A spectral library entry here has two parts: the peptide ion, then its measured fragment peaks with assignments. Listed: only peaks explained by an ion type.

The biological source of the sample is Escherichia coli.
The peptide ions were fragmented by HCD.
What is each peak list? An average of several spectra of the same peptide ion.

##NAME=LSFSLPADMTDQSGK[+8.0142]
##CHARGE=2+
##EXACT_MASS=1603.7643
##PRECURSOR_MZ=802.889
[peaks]
- 1057.4684|27 y(10)
- 960.4152|6 y(9)
- 889.3794|8 y(8)
- 774.3538|8 y(7)
- 643.3134|10 y(6)
- 631.2383|11 internal-PADMTD
- 542.2648|12 y(5)
- 427.2393|8 y(4)
- 417.2127|15 b(4)-H2O
- 410.2118|17 y(4)-NH3
- 409.2271|7 y(4)-H2O
- 348.1906|10 b(3)
- 330.1809|11 b(3)-H2O
- 322.1381|10 internal-SFS
- 304.1284|34 internal-SFS-H2O
- 299.1817|7 y(3)
- 284.1235|38 internal-PAD
- 201.1230|31 b(2)
- 183.1125|13 b(2)-H2O
- 173.1282|23 a(2)
- 155.1268|6 y(1)
- 137.1162|22 y(1)-H2O
- 120.0807|100 immonium F
- 101.0710|15 immonium Q
Estimated confidence: high, 99%